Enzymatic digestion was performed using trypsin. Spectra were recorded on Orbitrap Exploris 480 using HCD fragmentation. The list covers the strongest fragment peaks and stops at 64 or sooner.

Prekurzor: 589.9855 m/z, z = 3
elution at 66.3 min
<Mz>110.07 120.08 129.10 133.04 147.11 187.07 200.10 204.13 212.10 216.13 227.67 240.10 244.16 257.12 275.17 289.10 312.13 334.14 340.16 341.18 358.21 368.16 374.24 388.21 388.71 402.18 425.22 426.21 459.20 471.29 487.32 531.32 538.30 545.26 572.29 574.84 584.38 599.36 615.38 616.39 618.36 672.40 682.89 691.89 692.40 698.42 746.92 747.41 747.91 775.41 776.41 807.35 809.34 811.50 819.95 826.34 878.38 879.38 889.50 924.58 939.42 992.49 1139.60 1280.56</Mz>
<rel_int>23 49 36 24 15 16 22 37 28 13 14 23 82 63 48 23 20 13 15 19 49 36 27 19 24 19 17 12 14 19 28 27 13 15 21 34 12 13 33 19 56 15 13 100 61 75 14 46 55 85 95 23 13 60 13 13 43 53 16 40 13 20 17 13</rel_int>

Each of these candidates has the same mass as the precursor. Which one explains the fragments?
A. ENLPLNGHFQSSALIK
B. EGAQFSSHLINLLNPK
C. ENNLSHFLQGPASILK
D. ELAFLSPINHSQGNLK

Answer: B, EGAQFSSHLINLLNPK.

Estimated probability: 0.90
Fragment annotation: 691.89 is y12++, 244.16 is y2, 698.42 is y6, 257.12 is internal-GAQ, 811.50 is y7, 618.36 is y11++, 120.08 is imm. F, 358.21 is y3, 747.41 is y13-NH3++, 924.58 is y8, 129.10 is y1-H2O, 368.16 is b4-H2O, 574.84 is y10++, 212.10 is internal-NP, 531.32 is y9++, 240.10 is b3-H2O, 110.07 is imm. H, 200.10 is internal-AQ, 312.13 is internal-SSH, 471.29 is y4, 341.18 is y3-NH3, 425.22 is internal-SSHL, 187.07 is b2, 147.11 is y1, 459.20 is internal-FSSH, 746.92 is y13-H2O++, 939.42 is b9-H2O, 819.95 is y15++, 682.89 is y12-H2O++, 826.34 is b8-H2O, 584.38 is y5
Apparently also in the isolation window: SKEEAFDAIC(+57.02)QLVAGK/3 at m/z 589.29, with 204.13 is y2, 216.13 is b2, 275.17 is y3, 374.24 is y4, 487.32 is y5, 545.26 is b5, 615.38 is y6, 775.41 is y7, 807.35 is b7, 878.38 is b8